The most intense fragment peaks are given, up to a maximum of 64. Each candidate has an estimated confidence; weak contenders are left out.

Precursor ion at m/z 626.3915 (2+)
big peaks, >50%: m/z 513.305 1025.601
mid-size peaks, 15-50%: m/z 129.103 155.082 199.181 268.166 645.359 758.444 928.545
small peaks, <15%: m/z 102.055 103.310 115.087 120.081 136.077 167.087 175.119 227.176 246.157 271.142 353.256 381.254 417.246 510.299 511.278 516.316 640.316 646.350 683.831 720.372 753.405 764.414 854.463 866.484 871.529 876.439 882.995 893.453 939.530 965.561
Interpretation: LLPGLLEVLER, confident
Modifications: none
Chemical formula: C58H102N14O16
Mass error: +6.9 ppm
Share of listed intensity explained: 69%
Matched peaks: 513.305 = y9++, 1025.601 = y9, 645.359 = y5, 758.444 = y6, 928.545 = y8, 199.181 = a2, 268.166 = internal LPG, 155.082 = internal PG, 516.316 = y4, 871.529 = y7, 381.254 = b4, 227.176 = b2, 175.119 = y1, 102.055 = imm E, 353.256 = a4, 417.246 = y3

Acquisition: The sample under study is from Desulfofundulus sp. TPOSR. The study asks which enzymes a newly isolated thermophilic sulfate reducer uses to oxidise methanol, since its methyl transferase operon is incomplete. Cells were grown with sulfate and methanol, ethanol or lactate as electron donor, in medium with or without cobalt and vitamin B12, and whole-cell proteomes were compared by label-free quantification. Sample conditions: strain: TPOSR (DSM 110707); genome: GCF_011393055.1; material: cells; treatment: lactate (20 mM) as electron donor; time: mid-exponential phase. Enzyme: trypsin. How were the spectra acquired? On Orbitrap Exploris 480, using HCD.